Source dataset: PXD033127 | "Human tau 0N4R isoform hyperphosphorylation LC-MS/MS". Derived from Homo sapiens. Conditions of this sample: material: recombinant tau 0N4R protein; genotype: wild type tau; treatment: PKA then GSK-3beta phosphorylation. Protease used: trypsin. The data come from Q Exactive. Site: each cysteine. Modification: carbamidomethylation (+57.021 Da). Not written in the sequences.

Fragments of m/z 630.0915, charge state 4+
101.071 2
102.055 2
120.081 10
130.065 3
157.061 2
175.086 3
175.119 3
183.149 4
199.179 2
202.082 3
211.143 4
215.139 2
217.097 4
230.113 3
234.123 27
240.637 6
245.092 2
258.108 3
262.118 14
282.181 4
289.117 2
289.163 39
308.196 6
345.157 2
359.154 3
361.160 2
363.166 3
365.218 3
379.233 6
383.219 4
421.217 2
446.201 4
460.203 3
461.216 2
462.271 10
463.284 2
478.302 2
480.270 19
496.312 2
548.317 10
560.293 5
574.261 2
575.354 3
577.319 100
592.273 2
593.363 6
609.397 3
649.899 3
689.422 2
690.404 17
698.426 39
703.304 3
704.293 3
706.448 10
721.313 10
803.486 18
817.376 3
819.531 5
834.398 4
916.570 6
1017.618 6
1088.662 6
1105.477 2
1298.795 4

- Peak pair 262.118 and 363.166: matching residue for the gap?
  Observed 101.048, residue mass 101.048, matched to threonine (T).

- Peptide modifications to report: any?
  None to report.

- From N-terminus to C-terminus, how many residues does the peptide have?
  23 residues long.

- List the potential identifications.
  NFTTQELSSNPPLATILIPPHAR [0.99]

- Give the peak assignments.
  101.071 is Q immonium; 102.055 is E immonium; 120.081 is F immonium; 175.119 is y(1); 183.149 is int. PL-CO; 202.082 is int. SN; 211.143 is int. PL; 215.139 is int. TI; 230.113 is int. TQ; 234.123 is a(2); 240.637 is y(4)++; 245.092 is b(2)-NH3; 258.108 is int. QE; 262.118 is b(2); 282.181 is int. PLA; 289.163 is y(5)++; 308.196 is int. PPL; 345.157 is b(3)-H2O; 359.154 is int. TQE; 363.166 is b(3); 379.233 is int. PPLA; 446.201 is b(4)-H2O; 460.203 is int. TTQE; 480.270 is y(4); 496.312 is int. PLATI; 560.293 is y(5)-NH3; 574.261 is b(5)-H2O; 577.319 is y(5); 592.273 is b(5); 593.363 is int. PPLATI; 609.397 is int. PLATIL; 649.899 is y(12)++; 689.422 is y(13)-H2O++; 690.404 is y(6); 698.426 is y(13)++; 703.304 is b(6)-H2O; 704.293 is b(6)-NH3; 721.313 is b(6); 803.486 is y(7); 817.376 is b(7)-NH3; 834.398 is b(7); 916.570 is y(8); 1017.618 is y(9); 1088.662 is y(10); 1105.477 is b(10)-NH3; 1298.795 is y(12)